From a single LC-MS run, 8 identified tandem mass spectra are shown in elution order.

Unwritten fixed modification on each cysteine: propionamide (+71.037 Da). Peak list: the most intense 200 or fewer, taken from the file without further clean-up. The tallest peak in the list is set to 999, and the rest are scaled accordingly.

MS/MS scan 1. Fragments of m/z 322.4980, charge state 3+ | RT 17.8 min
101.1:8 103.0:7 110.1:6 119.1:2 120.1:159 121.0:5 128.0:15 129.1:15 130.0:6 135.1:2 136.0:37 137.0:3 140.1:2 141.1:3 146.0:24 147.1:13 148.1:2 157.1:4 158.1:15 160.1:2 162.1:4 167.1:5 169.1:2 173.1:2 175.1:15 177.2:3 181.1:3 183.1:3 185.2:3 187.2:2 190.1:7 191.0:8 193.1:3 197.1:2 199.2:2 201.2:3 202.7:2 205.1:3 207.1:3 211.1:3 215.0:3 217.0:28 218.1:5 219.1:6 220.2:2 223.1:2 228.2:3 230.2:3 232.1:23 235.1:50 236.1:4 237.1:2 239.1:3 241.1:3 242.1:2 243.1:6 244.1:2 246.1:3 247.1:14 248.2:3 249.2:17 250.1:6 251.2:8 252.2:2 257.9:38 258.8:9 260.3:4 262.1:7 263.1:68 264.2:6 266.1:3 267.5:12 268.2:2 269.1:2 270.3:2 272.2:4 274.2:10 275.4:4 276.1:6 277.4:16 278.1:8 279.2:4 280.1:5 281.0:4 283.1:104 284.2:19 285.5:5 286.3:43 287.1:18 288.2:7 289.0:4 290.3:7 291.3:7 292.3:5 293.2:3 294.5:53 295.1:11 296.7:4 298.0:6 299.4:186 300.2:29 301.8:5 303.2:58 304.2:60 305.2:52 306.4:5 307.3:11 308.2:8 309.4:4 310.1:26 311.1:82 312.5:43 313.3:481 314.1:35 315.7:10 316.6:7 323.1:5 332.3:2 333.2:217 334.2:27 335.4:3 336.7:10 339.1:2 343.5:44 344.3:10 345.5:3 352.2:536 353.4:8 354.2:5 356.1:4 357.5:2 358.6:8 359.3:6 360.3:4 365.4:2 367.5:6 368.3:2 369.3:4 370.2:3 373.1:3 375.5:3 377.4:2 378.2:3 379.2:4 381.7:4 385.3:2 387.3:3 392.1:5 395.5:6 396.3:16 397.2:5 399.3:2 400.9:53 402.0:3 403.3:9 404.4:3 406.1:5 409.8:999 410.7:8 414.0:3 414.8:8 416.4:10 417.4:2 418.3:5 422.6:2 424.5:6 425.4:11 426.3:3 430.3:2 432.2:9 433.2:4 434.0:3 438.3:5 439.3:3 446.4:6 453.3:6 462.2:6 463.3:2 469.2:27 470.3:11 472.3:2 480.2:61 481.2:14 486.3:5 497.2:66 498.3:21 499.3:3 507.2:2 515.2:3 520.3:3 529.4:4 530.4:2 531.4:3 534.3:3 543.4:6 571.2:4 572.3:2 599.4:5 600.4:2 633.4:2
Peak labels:
232.1,y2 +GR
333.2,y3 +T
352.2,y6^2 +DRV
409.8,y7^2 +D
263.1,b2 +FD
120.1,imm F
Potential peptides:
#1 FDDRVTGR: 99%
Modified residues: none
Formula: C40H64N14O14
Matched intensity: 43%
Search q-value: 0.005

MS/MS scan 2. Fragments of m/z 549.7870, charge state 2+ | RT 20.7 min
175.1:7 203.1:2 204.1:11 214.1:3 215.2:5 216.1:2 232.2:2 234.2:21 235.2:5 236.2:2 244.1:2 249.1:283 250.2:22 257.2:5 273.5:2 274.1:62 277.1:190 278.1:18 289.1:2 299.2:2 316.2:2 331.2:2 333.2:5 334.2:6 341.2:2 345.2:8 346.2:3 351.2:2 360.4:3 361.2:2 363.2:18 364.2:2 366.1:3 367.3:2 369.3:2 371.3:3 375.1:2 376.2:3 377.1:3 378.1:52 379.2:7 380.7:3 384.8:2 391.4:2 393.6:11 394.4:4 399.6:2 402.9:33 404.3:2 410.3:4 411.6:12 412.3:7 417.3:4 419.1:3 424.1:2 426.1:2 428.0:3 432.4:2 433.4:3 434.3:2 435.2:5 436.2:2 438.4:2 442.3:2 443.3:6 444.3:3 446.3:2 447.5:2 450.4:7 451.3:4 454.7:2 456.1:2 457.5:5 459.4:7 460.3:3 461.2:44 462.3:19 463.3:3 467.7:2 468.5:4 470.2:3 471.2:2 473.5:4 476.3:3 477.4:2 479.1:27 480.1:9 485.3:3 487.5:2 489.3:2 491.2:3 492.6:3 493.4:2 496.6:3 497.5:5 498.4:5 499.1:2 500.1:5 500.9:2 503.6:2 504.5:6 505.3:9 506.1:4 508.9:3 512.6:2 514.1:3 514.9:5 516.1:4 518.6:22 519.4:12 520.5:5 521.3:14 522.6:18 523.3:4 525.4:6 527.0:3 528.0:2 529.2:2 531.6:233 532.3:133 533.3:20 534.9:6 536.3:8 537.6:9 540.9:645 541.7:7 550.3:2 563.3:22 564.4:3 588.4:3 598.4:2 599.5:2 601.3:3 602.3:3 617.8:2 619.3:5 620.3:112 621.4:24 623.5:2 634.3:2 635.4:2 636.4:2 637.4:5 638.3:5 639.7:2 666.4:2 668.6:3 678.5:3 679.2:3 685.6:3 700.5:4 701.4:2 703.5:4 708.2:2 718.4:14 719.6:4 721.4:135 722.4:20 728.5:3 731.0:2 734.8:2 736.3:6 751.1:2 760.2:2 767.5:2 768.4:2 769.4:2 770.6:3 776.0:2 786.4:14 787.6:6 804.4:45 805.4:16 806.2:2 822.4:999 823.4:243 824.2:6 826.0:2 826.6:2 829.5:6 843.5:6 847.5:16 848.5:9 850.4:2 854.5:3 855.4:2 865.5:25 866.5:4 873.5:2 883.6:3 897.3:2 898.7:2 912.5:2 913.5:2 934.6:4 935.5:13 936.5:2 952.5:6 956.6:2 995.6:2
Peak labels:
234.2,y2 +SK
563.3,y5 +TVE
620.3,y6 +G
721.4,y7 +T
822.4,y8 +T
277.1,b2 +YI
378.1,b3 +T
865.5,b8
804.4,y8-H2O
402.9,y8-H2O^2
461.2,b4-H2O
249.1,a2
540.9,precursor-H2O^2
379.2,b3 isotope
564.4,y5 isotope
621.4,y6 isotope
722.4,y7 isotope
805.4,y8-H2O isotope
823.4,y8 isotope
866.5,b8 isotope
Potential peptides:
#1 YITTGTVESK: 99%
Modified residues: none
Formula: C48H79N11O18
Matched intensity: 70%
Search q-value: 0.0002

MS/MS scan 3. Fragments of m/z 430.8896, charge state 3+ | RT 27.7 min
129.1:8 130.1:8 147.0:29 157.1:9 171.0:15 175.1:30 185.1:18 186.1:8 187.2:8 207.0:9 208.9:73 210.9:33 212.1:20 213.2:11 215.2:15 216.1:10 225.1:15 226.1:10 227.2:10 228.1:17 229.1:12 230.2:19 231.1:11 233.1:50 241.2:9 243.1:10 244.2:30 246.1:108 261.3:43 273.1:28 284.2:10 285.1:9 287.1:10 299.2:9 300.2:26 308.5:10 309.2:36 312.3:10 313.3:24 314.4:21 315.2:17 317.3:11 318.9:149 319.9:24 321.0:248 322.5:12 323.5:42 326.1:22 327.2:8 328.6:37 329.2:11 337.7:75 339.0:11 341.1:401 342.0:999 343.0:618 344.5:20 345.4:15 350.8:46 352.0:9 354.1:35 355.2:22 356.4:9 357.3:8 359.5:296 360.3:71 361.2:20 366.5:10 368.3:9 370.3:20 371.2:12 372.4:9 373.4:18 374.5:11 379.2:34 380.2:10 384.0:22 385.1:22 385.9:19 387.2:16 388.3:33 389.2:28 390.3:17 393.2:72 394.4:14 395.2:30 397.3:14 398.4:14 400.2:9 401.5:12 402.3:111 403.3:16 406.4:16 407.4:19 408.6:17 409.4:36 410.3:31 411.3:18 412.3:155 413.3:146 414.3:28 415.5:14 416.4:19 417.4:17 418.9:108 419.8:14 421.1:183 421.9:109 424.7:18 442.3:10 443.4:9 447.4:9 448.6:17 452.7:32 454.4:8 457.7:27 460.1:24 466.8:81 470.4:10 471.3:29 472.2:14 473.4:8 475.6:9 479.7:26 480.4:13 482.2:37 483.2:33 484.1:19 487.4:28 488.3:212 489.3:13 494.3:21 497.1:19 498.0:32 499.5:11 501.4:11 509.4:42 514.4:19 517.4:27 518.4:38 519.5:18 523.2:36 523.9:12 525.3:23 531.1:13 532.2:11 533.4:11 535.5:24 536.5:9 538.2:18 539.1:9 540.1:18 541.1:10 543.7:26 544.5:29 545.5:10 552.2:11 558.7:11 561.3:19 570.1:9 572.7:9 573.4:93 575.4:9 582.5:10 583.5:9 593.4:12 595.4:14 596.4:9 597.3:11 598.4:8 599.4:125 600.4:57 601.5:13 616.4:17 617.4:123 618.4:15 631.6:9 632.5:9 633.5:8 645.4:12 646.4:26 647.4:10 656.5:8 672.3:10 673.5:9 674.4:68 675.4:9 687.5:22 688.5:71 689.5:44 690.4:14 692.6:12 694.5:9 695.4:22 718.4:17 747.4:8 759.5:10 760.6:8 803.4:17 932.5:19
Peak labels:
175.1,y1 +R
246.1,y2 +A
488.3,y4 +EI
617.4,y5 +E
309.2,y5^2
573.4,b5
674.4,b6 +T
337.7,b6^2
466.8,b8^2 +EE
471.3,y4-NH3
599.4,y5-H2O
359.5,y3 or y6^2
402.3,b7^2 or y10^3
489.3,y4 isotope
600.4,y5-H2O isotope
618.4,y5 isotope
675.4,b6 isotope
Potential peptides:
#1 SKEDITEEIAR: 99%
Modified residues: none
Formula: C53H91N15O22
Matched intensity: 19%
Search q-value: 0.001

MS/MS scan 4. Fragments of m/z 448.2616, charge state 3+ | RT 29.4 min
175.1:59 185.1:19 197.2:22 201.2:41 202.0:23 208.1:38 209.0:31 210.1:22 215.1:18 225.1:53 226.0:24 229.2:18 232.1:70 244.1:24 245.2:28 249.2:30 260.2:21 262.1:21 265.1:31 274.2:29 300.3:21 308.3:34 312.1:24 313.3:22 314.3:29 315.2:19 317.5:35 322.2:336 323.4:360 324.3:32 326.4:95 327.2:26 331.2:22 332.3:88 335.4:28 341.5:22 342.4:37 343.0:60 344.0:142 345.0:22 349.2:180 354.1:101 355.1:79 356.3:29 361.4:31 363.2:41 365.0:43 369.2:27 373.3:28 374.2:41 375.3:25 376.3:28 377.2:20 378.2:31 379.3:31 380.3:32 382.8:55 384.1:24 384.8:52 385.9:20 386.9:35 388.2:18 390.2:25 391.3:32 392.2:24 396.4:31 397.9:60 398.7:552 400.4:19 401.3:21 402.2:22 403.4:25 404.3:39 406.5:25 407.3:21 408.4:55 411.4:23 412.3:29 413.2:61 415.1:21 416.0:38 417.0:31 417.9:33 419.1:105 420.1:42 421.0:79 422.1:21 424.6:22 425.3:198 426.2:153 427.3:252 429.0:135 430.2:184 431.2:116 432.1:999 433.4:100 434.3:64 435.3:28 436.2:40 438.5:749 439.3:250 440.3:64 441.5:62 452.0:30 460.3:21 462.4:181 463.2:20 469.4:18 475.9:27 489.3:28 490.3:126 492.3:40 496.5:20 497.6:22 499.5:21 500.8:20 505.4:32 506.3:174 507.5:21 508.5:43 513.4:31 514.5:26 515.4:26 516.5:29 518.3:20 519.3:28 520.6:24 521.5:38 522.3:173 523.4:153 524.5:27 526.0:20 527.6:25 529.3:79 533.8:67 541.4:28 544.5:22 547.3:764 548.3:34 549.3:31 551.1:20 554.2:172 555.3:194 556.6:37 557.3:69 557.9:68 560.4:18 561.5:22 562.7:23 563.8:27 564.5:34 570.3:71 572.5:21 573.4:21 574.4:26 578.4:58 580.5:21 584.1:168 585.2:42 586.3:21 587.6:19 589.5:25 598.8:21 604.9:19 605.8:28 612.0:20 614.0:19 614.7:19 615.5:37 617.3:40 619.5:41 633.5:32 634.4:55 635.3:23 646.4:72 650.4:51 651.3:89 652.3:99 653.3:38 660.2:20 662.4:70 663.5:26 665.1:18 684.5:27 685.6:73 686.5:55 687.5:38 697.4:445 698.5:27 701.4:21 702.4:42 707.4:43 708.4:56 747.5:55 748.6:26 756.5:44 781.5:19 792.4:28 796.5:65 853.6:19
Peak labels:
332.3,y4
419.1,y5 +S
490.3,y6 +A
547.3,y7 +G
323.4,y8^2 +V
584.1,b6
697.4,b7 +L
349.2,b7^2
796.5,b8 +V
398.7,b8^2
427.3,b9^2 +G
548.3,y7 isotope
585.2,b6 isotope
698.5,b7 isotope
Potential peptides:
#1 KGEVVALVGASGAGK: 99%
Modified residues: none
Formula: C58H103N17O19
Matched intensity: 24%
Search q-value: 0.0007

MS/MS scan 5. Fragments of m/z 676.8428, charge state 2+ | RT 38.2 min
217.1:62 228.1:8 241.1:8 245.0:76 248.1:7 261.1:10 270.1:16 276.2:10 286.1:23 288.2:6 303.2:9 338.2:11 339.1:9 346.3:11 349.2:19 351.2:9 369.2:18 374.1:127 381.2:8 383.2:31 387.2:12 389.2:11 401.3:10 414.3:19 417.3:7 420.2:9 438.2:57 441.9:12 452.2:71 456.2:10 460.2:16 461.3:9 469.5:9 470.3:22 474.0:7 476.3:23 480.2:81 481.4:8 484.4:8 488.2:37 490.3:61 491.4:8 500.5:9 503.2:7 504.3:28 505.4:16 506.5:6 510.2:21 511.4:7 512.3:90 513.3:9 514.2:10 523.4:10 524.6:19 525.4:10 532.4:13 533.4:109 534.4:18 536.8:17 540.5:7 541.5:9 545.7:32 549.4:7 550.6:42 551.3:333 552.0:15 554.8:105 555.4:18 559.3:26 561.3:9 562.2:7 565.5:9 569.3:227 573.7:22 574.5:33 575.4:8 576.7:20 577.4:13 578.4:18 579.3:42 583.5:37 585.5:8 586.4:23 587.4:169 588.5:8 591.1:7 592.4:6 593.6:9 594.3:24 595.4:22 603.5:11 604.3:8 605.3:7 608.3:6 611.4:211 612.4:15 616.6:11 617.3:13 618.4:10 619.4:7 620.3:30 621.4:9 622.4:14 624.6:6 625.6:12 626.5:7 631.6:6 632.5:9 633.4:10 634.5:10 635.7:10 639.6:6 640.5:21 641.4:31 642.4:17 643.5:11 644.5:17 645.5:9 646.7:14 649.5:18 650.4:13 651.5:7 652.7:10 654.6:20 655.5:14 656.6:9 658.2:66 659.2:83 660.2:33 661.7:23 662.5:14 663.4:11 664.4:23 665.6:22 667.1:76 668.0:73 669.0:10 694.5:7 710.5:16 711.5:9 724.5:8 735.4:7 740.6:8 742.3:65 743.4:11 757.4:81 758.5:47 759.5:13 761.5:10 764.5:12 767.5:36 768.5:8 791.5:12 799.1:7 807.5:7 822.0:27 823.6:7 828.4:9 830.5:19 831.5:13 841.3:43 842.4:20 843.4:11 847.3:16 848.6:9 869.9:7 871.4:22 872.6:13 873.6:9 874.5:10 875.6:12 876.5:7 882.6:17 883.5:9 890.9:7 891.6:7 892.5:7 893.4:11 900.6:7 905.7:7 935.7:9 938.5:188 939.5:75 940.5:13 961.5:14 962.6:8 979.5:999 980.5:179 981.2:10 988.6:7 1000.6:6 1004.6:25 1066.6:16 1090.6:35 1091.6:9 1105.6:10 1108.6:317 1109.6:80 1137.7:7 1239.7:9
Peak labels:
512.3,y4
611.4,y5 +V
767.5,y7 +GV
979.5,y9 +PD
490.3,y9^2
1108.6,y10 +E
554.8,y10^2
620.3,y11^2 +M
245.0,b2 +LM
374.1,b3 +E
586.4,b5 +PD
742.3,b7 +GV
841.3,b8 +V
1004.6,b9 +Y
594.3,y5-NH3
1090.6,y10-H2O
569.3,b5-NH3
217.1,a2
513.3,y4 isotope
612.4,y5 isotope
743.4,b7 isotope
768.5,y7 isotope
842.4,b8 isotope
980.5,y9 isotope
1091.6,y10-H2O isotope
1109.6,y10 isotope
Potential peptides:
#1 LMEPDGVVYTTK: 99%
Modified residues: none
Formula: C60H97N13O20S
Matched intensity: 45%
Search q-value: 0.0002

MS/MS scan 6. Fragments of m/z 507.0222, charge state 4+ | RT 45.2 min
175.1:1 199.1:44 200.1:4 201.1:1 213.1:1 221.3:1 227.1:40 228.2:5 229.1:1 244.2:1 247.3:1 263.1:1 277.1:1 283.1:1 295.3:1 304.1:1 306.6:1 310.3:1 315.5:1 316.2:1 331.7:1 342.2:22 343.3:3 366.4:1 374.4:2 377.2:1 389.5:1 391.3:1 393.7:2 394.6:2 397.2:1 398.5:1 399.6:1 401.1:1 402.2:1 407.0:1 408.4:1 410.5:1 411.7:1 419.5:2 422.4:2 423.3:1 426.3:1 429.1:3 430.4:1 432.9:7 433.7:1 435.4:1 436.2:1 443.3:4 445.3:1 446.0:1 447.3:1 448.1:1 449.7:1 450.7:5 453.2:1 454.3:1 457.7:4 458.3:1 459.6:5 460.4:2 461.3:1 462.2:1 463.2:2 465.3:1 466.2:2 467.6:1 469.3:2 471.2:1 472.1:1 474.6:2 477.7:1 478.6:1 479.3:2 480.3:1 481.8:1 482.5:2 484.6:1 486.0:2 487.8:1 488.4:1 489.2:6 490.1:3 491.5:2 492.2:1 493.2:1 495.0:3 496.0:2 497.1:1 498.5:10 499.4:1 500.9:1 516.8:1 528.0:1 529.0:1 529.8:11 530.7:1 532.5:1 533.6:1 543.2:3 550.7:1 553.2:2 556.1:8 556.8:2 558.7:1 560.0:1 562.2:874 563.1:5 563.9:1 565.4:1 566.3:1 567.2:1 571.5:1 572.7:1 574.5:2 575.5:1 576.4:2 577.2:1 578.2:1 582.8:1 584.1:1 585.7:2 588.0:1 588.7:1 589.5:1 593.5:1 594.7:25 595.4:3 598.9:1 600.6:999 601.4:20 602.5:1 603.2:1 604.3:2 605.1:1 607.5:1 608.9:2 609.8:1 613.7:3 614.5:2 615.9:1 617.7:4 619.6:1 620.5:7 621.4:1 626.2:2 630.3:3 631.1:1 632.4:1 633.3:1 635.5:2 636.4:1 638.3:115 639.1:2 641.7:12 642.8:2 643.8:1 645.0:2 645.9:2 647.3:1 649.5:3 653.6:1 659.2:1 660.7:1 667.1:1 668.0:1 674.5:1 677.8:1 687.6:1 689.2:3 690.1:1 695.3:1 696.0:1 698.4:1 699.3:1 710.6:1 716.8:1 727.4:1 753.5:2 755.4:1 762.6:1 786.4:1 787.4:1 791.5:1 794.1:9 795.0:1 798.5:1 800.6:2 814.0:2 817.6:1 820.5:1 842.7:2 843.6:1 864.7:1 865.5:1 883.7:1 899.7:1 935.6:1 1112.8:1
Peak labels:
562.2,y14^3
600.6,y15^3 +D
638.3,y16^3 +L
227.1,b2 +LL
342.2,b3 +D
199.1,a2
Potential peptides:
#1 LLDPPLHEFVPHQQQAR: 90%
Modified residues: none
Formula: C92H141N27O25
Matched intensity: 85%
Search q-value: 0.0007

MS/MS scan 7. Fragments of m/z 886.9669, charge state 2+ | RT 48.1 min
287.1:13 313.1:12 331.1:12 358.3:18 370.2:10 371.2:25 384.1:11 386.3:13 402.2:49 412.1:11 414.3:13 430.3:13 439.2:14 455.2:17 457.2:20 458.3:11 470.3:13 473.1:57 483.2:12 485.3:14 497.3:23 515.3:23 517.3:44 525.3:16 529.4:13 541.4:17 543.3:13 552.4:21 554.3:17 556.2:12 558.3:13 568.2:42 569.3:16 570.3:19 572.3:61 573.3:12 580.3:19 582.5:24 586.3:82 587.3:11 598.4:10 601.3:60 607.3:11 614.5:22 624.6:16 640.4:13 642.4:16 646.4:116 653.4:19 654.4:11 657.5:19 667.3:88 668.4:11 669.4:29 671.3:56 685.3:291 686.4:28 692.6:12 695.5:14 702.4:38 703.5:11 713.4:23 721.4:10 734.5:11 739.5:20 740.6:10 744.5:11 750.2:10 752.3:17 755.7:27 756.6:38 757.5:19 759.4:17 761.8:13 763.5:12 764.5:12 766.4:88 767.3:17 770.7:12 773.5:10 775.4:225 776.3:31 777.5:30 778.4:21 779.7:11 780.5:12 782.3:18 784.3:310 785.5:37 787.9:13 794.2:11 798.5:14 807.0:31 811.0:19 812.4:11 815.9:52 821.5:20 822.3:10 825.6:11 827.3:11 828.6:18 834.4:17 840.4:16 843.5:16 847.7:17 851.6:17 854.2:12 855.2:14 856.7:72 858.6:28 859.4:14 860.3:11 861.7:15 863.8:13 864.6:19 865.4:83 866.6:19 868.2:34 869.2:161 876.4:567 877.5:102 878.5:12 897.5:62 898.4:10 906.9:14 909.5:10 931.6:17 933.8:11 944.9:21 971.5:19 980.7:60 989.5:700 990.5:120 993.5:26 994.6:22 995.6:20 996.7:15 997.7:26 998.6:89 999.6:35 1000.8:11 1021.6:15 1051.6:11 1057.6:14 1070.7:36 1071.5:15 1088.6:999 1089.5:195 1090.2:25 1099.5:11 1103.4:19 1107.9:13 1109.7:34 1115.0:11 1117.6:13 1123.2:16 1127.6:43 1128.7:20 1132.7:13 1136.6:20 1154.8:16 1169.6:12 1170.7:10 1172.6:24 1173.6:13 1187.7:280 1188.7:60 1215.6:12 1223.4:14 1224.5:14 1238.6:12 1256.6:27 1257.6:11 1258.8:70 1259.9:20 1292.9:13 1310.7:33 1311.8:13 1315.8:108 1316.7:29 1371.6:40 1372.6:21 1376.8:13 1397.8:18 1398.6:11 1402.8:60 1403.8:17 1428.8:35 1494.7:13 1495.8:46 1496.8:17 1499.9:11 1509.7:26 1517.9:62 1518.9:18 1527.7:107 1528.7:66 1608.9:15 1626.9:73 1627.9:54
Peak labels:
402.2,y4
517.3,y5 +D
646.4,y6 +E
775.4,y7 +E
876.4,y8 +T
989.5,y9 +I
1088.6,y10 +V
1187.7,y11 +V
1258.8,y12 +A
1315.8,y13 +G
1402.8,y14 +S
1517.9,y15 +D
815.9,y16^2 +I
371.2,b4
515.3,b6 +SG
586.3,b7 +A
685.3,b8 +V
784.3,b9 +V
897.5,b10 +I
998.6,b11 +T
1127.6,b12 +E
1256.6,b13 +E
1371.6,b14 +D
1428.8,b15 +G
1527.7,b16 +V
1626.9,b17 +V
1070.7,y10-H2O
497.3,b6-H2O
568.2,b7-H2O
667.3,b8-H2O
766.4,b9-H2O
980.7,b11-H2O
1109.7,b12-H2O
1509.7,b16-H2O
569.3,b7-H2O isotope
587.3,b7 isotope
668.4,b8-H2O isotope
686.4,b8 isotope
767.3,b9-H2O isotope
776.3,y7 isotope
785.5,b9 isotope
877.5,y8 isotope
898.4,b10 isotope
990.5,y9 isotope
999.6,b11 isotope
1089.5,y10 isotope
1128.7,b12 isotope
1188.7,y11 isotope
1257.6,b13 isotope
1259.9,y12 isotope
1316.7,y13 isotope
1372.6,b14 isotope
1403.8,y14 isotope
1518.9,y15 isotope
1528.7,b16 isotope
1627.9,b17 isotope
Potential peptides:
#1 AAIDSGAVVITEEDGVVK: 99%
Modified residues: none
Formula: C76H129N19O29
Matched intensity: 68%
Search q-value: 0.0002

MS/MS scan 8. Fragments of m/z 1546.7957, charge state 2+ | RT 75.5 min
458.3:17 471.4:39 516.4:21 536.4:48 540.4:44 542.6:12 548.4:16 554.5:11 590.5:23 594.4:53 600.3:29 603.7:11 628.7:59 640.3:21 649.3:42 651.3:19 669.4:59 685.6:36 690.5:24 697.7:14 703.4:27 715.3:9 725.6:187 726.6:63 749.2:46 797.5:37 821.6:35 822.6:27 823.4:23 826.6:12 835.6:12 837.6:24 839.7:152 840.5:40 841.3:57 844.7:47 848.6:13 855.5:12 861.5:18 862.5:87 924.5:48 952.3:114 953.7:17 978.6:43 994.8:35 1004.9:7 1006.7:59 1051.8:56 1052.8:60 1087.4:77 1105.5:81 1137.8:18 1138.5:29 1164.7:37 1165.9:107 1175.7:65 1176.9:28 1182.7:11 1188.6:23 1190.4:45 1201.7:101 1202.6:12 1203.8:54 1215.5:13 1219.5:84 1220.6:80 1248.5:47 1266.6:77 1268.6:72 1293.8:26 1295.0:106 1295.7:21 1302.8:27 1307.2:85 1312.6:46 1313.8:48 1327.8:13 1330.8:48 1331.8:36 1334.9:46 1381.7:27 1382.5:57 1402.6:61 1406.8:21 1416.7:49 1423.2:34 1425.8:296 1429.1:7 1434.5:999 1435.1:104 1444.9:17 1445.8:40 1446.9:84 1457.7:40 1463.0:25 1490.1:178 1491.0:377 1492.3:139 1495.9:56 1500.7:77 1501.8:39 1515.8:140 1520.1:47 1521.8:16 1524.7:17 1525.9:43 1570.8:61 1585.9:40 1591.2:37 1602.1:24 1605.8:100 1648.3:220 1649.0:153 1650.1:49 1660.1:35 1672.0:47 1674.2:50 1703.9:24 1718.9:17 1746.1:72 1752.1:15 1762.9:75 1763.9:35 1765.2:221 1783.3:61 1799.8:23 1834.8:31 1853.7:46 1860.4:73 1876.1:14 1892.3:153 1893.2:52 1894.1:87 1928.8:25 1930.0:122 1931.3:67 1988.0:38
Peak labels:
628.7,y6
725.6,y7 +P
839.7,y8 +N
1051.8,y10 +VL
1293.8,y12 +EL
1490.1,y14 +PV
1591.2,y15 +T
1648.3,y16 +G
1892.3,y18 +ED
844.7,b7
1201.7,b10 +PFL
1330.8,b11 +E
1445.8,b12 +D
821.6,y8-H2O
1746.1,y17-NH3
1585.9,b14-H2O
1302.8,a11
726.6,y7 isotope
840.5,y8 isotope
1202.6,b10 isotope
1331.8,b11 isotope
1893.2,y18 isotope
Potential peptides:
#1 ILPEEDM[Oxidation]PFLEDGTPVELVLNPLGVPSR: 90%
Modified residues: oxidation on M7
Formula: C139H222N32O45S
Matched intensity: 20%
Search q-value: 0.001

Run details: Enzyme: trypsin. Acquired on LTQ Orbitrap Velos with CID. Fragments were measured at unit resolution, so match them within 0.5 m/z.